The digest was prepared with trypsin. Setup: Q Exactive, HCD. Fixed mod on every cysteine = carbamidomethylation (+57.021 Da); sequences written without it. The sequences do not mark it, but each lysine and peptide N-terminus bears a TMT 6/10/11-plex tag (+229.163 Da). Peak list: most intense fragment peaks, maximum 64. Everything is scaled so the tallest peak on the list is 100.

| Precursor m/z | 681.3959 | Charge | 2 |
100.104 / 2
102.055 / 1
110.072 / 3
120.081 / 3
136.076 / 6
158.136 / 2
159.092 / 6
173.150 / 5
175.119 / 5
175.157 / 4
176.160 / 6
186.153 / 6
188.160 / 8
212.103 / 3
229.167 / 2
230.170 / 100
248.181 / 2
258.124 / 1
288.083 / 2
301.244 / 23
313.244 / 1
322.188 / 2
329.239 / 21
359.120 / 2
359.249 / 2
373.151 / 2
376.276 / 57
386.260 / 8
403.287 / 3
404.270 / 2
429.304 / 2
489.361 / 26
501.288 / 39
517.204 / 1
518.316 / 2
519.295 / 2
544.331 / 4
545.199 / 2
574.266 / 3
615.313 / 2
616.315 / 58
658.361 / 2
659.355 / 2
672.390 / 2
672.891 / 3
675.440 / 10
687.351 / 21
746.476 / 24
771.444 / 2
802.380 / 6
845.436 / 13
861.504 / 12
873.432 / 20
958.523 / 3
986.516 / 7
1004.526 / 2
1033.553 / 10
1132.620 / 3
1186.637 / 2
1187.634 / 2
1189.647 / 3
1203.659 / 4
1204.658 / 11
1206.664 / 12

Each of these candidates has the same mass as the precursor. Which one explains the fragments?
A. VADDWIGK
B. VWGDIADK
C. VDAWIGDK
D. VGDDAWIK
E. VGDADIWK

Selected: D, VGDDAWIK.

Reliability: firm
Fragment ions: 376.276 [y_1] | 489.361 [y_2] | 675.440 [y_3] | 746.476 [y_4] | 861.504 [y_5] | 1033.553 [y_7] | 329.239 [b_1] | 386.260 [b_2] | 501.288 [b_3] | 616.315 [b_4] | 687.351 [b_5] | 873.432 [b_6] | 986.516 [b_7] | 359.249 [y_1-NH3] | 958.523 [y_6-H2O] | 301.244 [a_1] | 659.355 [a_5] | 845.436 [a_6] | 672.390 [precursor-H2O²⁺] | 258.124 [int. AW] | 288.083 [int. GDD] | 359.120 [int. GDDA] | 373.151 [int. DAW] | 159.092 [immonium W] | 230.170 [whole tag] | 672.891 [precursor-H2O²⁺ M+1]